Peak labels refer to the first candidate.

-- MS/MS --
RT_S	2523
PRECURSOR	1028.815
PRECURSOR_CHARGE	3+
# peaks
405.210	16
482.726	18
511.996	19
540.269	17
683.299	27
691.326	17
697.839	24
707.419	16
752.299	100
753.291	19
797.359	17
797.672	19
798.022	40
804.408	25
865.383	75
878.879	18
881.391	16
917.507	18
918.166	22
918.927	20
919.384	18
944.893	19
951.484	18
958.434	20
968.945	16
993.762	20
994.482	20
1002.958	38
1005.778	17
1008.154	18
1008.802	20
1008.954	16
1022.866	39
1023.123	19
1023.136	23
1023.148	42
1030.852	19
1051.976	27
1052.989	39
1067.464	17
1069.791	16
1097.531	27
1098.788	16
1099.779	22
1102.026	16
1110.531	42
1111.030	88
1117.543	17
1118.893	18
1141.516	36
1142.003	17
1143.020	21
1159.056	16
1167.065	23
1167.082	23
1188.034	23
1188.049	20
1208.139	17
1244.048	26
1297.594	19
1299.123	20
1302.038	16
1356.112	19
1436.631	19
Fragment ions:
y6 752.299
y7 865.383
y8++ 482.726
y23++ 1297.594
y25++ 1436.631
b6 691.326
b7 804.408
b20++ 1110.531
b21++ 1167.065
b18-NH3++ 1002.958
b19-H2O++ 1051.976
b20-NH3++ 1102.026
precursor-NH3+++ 1023.136
b20++ isotope 1111.030
Candidate: VLYDAELSQM[Oxidation]QTHVSDTSVVLSM[Oxidation]DNNR
How sure: highly likely, 90%
Also possible: nothing close
PTMs: oxidation on M10 and oxidation on M23 | Chemical formula: C127H206N36O49S2 | Theoretical neutral mass: 3083.4176 Da | Share of listed intensity explained: 34% | Bond coverage: 7 of 26 | Neutral mass: 3083.423 Da

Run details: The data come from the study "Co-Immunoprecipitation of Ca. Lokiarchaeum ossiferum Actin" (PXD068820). The specimen is from Candidatus Lokiarchaeum ossiferum. Sample details: material: formaldehyde-crosslinked cell lysate; treatment: anti-Lokiactin antibody pull-down; extract: immunoprecipitation, on-bead digest. The sample was digested using trypsin. Acquisition was done on timsTOF HT.